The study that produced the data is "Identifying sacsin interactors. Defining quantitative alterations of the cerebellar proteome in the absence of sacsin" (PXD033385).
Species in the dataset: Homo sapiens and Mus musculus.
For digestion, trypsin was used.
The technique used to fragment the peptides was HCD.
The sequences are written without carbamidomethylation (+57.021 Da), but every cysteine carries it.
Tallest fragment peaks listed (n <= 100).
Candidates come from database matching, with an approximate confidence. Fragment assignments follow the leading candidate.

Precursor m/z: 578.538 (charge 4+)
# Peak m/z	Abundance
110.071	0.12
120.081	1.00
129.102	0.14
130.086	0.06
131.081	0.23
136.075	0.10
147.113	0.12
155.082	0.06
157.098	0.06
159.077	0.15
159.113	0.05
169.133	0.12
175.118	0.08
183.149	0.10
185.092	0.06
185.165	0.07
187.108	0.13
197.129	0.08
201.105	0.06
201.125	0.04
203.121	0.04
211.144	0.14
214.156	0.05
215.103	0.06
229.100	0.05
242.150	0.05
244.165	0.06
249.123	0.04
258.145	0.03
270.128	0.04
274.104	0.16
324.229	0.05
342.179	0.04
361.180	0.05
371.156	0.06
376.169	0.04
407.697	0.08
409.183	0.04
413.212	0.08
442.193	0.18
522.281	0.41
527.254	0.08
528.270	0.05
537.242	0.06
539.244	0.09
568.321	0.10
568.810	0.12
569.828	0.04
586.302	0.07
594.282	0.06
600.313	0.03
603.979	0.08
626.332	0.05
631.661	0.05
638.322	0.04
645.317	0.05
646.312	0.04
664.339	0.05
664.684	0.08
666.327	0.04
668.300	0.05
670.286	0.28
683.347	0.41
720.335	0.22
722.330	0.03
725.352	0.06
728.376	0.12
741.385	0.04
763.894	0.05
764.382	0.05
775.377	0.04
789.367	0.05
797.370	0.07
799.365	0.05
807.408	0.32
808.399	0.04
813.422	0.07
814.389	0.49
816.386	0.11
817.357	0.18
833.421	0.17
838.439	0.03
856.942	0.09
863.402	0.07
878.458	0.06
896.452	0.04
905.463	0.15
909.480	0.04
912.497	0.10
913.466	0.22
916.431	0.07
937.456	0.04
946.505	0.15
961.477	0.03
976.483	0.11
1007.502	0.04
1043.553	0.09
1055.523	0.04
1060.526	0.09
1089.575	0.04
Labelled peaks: [(110.071, "H immonium"), (129.102, "y1-H2O"), (130.086, "y1-NH3"), (131.081, "a2"), (147.113, "y1"), (159.077, "b2"), (274.104, "b3"), (603.979, "y17^3+"), (728.376, "y13^2+"), (763.894, "y14^2+"), (789.367, "y6-NH3"), (807.408, "y15^2+"), (856.942, "y16^2+"), (863.402, "y7"), (896.452, "y17-H2O^2+"), (905.463, "y17^2+"), (961.477, "y18-NH3^2+"), (976.483, "y8"), (1089.575, "y9")]
Putative IDs:
1. SADVEPVSASAAHILGEVCRDK - almost certain, 99%
Theoretical neutral mass: 2310.1274 Da
Organism: Mus musculus
Precursor neutral mass: 2310.123 Da
Residues the ladder does not order: S1-A2, V4-E5, S10-H13, G16-D21